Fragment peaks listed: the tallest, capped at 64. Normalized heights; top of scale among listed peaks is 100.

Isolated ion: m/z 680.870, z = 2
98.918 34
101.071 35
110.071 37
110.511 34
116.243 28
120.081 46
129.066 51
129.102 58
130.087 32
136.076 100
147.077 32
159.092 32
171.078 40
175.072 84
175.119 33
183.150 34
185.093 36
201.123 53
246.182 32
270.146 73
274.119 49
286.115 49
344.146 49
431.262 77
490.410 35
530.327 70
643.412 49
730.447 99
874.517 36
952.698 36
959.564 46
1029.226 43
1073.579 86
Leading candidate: SSLDDLSIVGQVK 0.99
Molecular formula: C58H101N15O22
Intensity explained: 48%
Bond coverage: 7 of 12
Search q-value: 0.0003
Taxon: Mus musculus
Residues whose order the peaks leave open: D4-L6, G10-Q11, V12-K13
Fragment assignments: {"y2": 246.182, "y4": 431.262, "y5": 530.327, "y6": 643.412, "y7": 730.447, "y10": 1073.579, "b2": 175.072, "y1-H2O": 129.102, "y1-NH3": 130.087, "b3-H2O": 270.146, "a2": 147.077, "internal LDD": 344.146, "Imm-Q": 101.071}

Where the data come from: Material from Mus musculus was analysed. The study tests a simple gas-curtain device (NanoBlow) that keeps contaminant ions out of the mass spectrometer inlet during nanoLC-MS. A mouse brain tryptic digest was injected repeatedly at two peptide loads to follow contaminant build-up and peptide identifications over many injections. Experimental condition: material: brain tryptic digest; dose: 100 ng peptide injected. Protease: trypsin. MS/MS on Q Exactive, fragmentation by HCD.